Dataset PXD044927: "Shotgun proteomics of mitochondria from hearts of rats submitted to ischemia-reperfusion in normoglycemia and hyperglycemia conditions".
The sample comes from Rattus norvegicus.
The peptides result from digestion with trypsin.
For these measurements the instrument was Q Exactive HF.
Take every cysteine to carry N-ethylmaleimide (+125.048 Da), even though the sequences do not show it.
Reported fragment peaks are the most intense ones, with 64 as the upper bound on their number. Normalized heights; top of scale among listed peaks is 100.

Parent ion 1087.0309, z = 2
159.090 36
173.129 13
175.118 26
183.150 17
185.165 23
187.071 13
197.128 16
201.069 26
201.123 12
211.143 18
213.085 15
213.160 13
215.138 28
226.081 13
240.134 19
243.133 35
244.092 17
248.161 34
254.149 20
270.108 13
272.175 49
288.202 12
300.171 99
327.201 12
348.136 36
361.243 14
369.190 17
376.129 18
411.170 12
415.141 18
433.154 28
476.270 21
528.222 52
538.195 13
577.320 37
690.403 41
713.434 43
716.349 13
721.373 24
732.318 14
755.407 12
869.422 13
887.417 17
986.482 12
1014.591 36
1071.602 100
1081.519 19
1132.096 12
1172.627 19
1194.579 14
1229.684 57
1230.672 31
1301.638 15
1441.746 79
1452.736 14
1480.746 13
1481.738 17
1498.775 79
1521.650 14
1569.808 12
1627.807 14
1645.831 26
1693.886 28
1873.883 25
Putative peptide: IWCFGPDGTGPNILTDITK (prob. 99%)
Molecular formula: C99H149N23O30S
Calculated mass: 2172.0561 Da
Precursor error: -4.1 ppm
Cleavages seen: 12 of 18
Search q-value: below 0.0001
Explained peaks:
159.090 36 imm(W)
173.129 13 ?
175.118 26 ?
183.150 17 ?
185.165 23 ?
187.071 13 ?
197.128 16 int LT-H2O
201.069 26 ?
201.123 12 ?
211.143 18 ?
213.085 15 int PD
213.160 13 ?
215.138 28 int LT
226.081 13 ?
240.134 19 ?
243.133 35 ?
244.092 17 ?
248.161 34 y2
254.149 20 ?
270.108 13 int GPD
272.175 49 a2
288.202 12 ?
300.171 99 b2
327.201 12 ?
348.136 36 ?
361.243 14 y3
369.190 17 ?
376.129 18 ?
411.170 12 ?
415.141 18 int WC
433.154 28 int CFG
476.270 21 y4
528.222 52 b3
538.195 13 ?
577.320 37 y5
690.403 41 y6
713.434 43 ?
716.349 13 ?
721.373 24 y14(2+)
732.318 14 b5
755.407 12 ?
869.422 13 ?
887.417 17 ?
986.482 12 ?
1014.591 36 y9
1071.602 100 y10
1081.519 19 ?
1132.096 12 ?
1172.627 19 ?
1194.579 14 ?
1229.684 57 y12
1230.672 31 ?
1301.638 15 ?
1441.746 79 y14
1452.736 14 ?
1480.746 13 y15-H2O
1481.738 17 y15-NH3
1498.775 79 y15
1521.650 14 ?
1569.808 12 ?
1627.807 14 y16-H2O
1645.831 26 y16
1693.886 28 ?
1873.883 25 y17